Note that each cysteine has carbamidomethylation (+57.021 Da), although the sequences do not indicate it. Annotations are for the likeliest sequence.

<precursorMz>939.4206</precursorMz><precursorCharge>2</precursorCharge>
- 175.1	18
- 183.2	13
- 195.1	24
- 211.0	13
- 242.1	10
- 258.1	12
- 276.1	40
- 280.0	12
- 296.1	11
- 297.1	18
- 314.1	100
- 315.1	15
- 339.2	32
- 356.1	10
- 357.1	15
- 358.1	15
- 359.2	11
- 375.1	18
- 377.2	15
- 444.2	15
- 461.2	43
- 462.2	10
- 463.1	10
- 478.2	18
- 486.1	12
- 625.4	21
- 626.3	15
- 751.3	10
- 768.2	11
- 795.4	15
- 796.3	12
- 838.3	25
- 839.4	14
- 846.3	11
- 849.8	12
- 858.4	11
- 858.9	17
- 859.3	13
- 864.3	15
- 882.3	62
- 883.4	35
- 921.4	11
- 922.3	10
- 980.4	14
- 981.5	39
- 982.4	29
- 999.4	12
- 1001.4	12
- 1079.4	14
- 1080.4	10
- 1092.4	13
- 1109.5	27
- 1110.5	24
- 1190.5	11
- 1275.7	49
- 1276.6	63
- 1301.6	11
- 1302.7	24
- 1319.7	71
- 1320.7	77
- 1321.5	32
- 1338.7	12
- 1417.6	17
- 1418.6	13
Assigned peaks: 175.1 (y(1) +R), 276.1 (y(2) +T), 377.2 (y(3) +T), 478.2 (y(4) +T), 625.4 (y(5) +F), 980.4 (y(8) +STS(ph)), 1079.4 (y(9) +V), 1320.7 (y(11) +LQ), 1417.6 (y(12) +P), 314.1 (b(3) +NAQ), 461.2 (b(4) +M(ox)), 795.4 (y(7)-H3PO4), 981.5 (y(9)-H3PO4), 1109.5 (y(10)-H3PO4), 1190.5 (y(10)-NH3), 1319.7 (y(12)-H3PO4), 296.1 (b(3)-H2O), 297.1 (b(3)-NH3), 444.2 (b(4)-NH3), 882.3 (y(15)(2+) or y(8)-H3PO4), 1302.7 (b(12)-H3PO4 or y(11)-H2O), 462.2 (b(4) 13C), 982.4 (y(9)-H3PO4 13C), 1080.4 (y(9) 13C), 1321.5 (y(11) 13C), 1418.6 (y(12) 13C)
Top hit: NAQM(ox)PLQVSTS(ph)FTTTR
Est. probability: 55%
Lower-ranked matches: NAQM(ox)PLQVST(ph)SFTTTR, probability 30%; NAQM(ox)PLQVS(ph)TSFTTTR, probability 15%
Same sequence; the site is what is uncertain.
Protein's organism: Arabidopsis thaliana | Precursor neutral mass: 1876.827 Da

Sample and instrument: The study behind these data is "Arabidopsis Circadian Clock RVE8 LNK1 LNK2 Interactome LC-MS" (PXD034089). Organism of origin: Arabidopsis thaliana. Affinity purification-mass spectrometry was used to find time-of-day-specific protein interactors of the Arabidopsis circadian clock proteins RVE8, LNK1 and LNK2. HFC-tagged baits were purified from 10-day-old seedlings harvested at ZT5 and ZT9 under 12 h light:12 h dark cycles. YFP-COR27 and GFP-COR28 were also purified at ZT9. 5 g seedling tissue; anti-FLAG IP then His/NTA purification (HFC baits) or GFP-TRAP (COR27/28); on-bead trypsin digestion, C18 cleanup; 2 h gradient on 75 µm x 50 cm PepMap C18, Orbitrap Fusion Lumos DDA with HCD/ion trap MS2. The sample: material: seedlings; medium: half-strength Murashige and Skoog agar with 1% sucrose; setting: 12 h light:12 h dark, 22 °C. MS instrument: Orbitrap Fusion Lumos. Fragment tolerance: 0.5 m/z.